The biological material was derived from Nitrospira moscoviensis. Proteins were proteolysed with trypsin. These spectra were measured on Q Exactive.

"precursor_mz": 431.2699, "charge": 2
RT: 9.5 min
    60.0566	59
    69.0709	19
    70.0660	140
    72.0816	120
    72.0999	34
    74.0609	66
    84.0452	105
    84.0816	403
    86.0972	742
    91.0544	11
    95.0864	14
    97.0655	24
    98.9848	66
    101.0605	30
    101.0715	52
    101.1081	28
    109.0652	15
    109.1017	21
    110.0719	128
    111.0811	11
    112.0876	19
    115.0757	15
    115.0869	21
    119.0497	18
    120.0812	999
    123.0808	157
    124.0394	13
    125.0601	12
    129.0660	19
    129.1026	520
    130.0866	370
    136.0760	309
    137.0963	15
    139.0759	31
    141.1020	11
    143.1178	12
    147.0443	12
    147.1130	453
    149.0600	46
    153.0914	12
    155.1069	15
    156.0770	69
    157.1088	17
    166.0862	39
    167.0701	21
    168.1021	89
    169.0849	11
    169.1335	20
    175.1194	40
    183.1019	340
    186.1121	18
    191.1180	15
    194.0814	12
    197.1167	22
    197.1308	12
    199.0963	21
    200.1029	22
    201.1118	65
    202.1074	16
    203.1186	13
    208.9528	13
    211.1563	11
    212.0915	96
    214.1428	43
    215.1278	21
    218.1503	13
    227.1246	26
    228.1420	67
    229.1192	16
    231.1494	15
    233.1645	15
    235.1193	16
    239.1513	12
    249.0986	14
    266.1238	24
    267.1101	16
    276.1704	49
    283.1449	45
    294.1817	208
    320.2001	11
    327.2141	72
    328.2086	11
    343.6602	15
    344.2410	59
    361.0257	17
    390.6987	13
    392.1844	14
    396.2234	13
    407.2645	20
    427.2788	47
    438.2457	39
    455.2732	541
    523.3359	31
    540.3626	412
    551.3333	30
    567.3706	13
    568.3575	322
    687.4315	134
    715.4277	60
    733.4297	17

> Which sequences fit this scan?
#1 RVAQIFK [0.90]

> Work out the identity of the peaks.
- immonium V, 72.0816
- immonium Q-NH3, 84.0452
- immonium K-NH3, 84.0816
- immonium L/I, 86.0972
- immonium Q, 101.0715
- immonium K, 101.1081
- immonium R-NH3, 112.0876
- immonium F, 120.0812
- y1-H2O, 129.1026
- y1-NH3, 130.0866
- y1, 147.1130
- AQ internal, 200.1029
- b4²⁺, 228.1420
- b2-NH3, 239.1513
- b5-NH3²⁺, 276.1704
- y2, 294.1817
- b3, 327.2141
- y3, 407.2645
- a4, 427.2788
- b4-NH3, 438.2457
- b4, 455.2732
- a5, 540.3626
- b5-NH3, 551.3333
- b5, 568.3575
- a6, 687.4315
- b6, 715.4277